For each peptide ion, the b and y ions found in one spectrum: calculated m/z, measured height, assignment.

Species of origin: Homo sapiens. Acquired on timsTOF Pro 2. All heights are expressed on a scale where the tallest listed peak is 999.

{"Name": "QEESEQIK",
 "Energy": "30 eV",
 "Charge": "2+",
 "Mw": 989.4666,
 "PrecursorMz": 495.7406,
 "ms2": [[258.1085,241,"b(2)"],[260.1969,930,"y(2)"],[387.1510,386,"b(3)"],[388.2554,627,"y(3)"],[474.1831,331,"b(4)"],[517.2980,999,"y(4)"],[604.3301,613,"y(5)"],[733.3727,979,"y(6)"],[862.4153,400,"y(7)"]]}

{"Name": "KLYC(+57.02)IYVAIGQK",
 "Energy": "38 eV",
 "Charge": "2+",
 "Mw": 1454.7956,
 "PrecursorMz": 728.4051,
 "ms2": [[147.1128,57,"y(1)"],[242.1863,573,"b(2)"],[332.1928,782,"y(3)"],[405.2496,312,"b(3)"],[445.2769,579,"y(4)"],[516.3140,675,"y(5)"],[565.2803,471,"b(4)"],[615.3824,910,"y(6)"],[678.3643,675,"b(5)"],[778.4457,267,"y(7)"],[841.4277,356,"b(6)"],[891.5298,445,"y(8)"],[940.4961,286,"b(7)"],[1011.5332,363,"b(8)"],[1051.5604,999,"y(9)"],[1124.6173,286,"b(9)"],[1181.6387,445,"b(10)"],[1214.6238,770,"y(10)"],[1309.6973,267,"b(11)"],[1327.7079,293,"y(11)"]]}

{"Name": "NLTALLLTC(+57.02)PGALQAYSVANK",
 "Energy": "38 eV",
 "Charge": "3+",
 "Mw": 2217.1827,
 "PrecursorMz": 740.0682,
 "ms2": [[329.1819,646,"b(3)"],[332.1928,698,"y(3)"],[431.2613,228,"y(4)"],[513.3031,610,"b(5)"],[518.2933,345,"y(5)"],[609.8275,911,"y(12)++"],[626.3872,581,"b(6)"],[681.3566,727,"y(6)"],[689.8428,999,"y(13)++"],[739.4713,250,"b(7)"],[752.3937,176,"y(7)"],[840.5189,66,"b(8)"],[880.4523,463,"y(8)"],[945.5113,551,"y(18)++"],[993.5364,360,"y(9)"],[1000.5496,536,"b(9)"],[1064.5735,507,"y(10)"],[1121.5950,559,"y(11)"],[1154.6238,500,"b(11)"],[1218.6477,566,"y(12)"],[1378.6783,411,"y(13)"]]}

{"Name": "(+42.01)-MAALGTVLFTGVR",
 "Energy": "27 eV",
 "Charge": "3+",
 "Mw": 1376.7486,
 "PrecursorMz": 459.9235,
 "ms2": [[274.1874,583,"y(2)"],[396.2423,971,"y(7)++"],[429.2166,731,"b(4)"],[432.2565,999,"y(4)"],[579.3250,481,"y(5)"],[686.3542,620,"b(7)"],[692.4090,805,"y(6)"],[791.4774,925,"y(7)"]]}